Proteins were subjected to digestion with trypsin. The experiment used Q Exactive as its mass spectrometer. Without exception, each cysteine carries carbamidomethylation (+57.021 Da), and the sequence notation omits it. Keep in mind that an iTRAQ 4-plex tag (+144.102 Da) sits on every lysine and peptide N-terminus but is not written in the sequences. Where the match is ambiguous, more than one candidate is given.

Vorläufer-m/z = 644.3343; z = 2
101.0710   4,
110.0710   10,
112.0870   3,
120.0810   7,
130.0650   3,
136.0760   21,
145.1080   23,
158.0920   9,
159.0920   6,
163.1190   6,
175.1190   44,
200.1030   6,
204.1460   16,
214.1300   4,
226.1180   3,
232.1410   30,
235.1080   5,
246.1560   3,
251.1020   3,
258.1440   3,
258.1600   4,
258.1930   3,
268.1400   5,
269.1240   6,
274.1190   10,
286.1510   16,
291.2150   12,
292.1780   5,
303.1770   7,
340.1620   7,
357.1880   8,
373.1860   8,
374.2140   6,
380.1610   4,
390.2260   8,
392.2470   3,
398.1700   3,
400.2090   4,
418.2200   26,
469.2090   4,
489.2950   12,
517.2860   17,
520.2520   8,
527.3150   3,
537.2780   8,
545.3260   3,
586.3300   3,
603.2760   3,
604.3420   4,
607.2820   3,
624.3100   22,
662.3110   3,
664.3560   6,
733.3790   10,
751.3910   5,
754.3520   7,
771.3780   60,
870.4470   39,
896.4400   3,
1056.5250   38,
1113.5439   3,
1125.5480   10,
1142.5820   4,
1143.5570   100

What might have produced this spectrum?
SWVFSYAQR
Probability correct: 99%

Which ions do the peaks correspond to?
771.3780 → y6+
175.1190 → y1+
870.4470 → y7+
1056.5250 → y8+
232.1410 → b1+
418.2200 → b2+
145.1080 → intact tag
624.3100 → y5+
136.0760 → imm. Y
517.2860 → b3+
204.1460 → a1+
286.1510 → y2-NH3+
489.2950 → a3+
733.3790 → b5-H2O+
158.0920 → y1-NH3+
357.1880 → y3-NH3+
537.2780 → y4+
390.2260 → a2+
520.2520 → y4-NH3+
120.0810 → imm. F
303.1770 → y2+
754.3520 → y6-NH3+
159.0920 → imm. W
200.1030 → int(AQ)
664.3560 → b4+
374.2140 → y3+
751.3910 → b5+
235.1080 → int(FS)
380.1610 → int(FSY-H2O)
469.2090 → int(FSYA)
101.0710 → imm. Q
400.2090 → b2-H2O+
896.4400 → b6-H2O+
398.1700 → int(FSY)
607.2820 → y5-NH3+
1113.5439 → b8+
251.1020 → int(SY)
112.0870 → imm. R-NH3

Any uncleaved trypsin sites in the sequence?
No missed sites.